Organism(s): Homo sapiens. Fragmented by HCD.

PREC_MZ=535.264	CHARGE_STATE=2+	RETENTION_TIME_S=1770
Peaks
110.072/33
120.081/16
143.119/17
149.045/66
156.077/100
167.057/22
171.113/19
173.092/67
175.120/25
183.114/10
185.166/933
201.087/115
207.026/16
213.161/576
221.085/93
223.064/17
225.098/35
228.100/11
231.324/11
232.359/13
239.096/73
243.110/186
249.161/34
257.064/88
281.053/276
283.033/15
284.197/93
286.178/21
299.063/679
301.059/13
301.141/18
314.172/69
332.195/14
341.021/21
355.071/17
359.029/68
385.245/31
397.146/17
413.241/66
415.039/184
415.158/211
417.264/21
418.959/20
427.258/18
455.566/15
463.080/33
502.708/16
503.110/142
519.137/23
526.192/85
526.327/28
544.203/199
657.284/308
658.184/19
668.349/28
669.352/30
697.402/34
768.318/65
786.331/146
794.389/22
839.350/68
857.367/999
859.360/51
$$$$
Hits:
- LVAELEGDSH [0.99]
Modifications: none; Backbone bonds with an ion: 7 of 9; Species: Homo sapiens; Neutral mass: 1068.513 Da
Explained peaks:
  110.072 imm. H
  143.119 int(VA-CO)
  156.077 y1
  171.113 int(VA)
  173.092 int(AE-CO)
  185.166 a2
  201.087 int(AE)
  213.161 b2
  225.098 y2-H2O
  243.110 y2
  284.197 b3
  314.172 int(AEL)
  385.245 a4
  397.146 y4-H2O
  413.241 b4
  415.158 y4
  526.192 y5-H2O
  526.327 b5
  544.203 y5
  657.284 y6
  768.318 y7-H2O
  786.331 y7
  839.350 y8-H2O
  857.367 y8